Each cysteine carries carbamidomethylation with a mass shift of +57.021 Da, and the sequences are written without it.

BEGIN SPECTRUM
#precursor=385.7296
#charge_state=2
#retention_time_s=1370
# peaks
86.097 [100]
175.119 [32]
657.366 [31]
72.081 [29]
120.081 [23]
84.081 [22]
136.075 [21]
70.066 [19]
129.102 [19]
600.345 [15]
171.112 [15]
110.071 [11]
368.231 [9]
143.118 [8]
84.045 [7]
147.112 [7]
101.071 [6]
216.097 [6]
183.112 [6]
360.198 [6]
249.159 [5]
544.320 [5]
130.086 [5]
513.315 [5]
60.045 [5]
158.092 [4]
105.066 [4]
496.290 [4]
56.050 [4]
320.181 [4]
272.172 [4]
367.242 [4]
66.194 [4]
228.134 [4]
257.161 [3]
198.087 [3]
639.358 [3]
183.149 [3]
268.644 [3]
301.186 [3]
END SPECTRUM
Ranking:
  LGSQPIR, probability 90%
Mods: none; Molecular formula: C33H59N11O10; Source protein: Traf2 and NCK-interacting protein kinase (Tnik, P83510); Location: 670-676; Order not shown by the fragments: Q4-I6
Fragment ions: immonium S at 60.045, immonium P at 70.066, immonium Q-NH3 at 84.045, immonium L/I at 86.097, immonium Q at 101.071, a2 at 143.118, y1-NH3 at 158.092, b2 at 171.112, y1 at 175.119, SQ-H2O internal at 198.087, SQ internal at 216.097, y4++ at 257.161, y6-H2O++ at 320.181, y3-H2O at 367.242, y3-NH3 at 368.231, y4-NH3 at 496.290, y4 at 513.315, y5 at 600.345, y6-H2O at 639.358, y6 at 657.366

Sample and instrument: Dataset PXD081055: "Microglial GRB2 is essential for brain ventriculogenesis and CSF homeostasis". Species sampled: Mus musculus. Digested with trypsin. Acquisition details: instrument Q Exactive Plus, fragmentation HCD.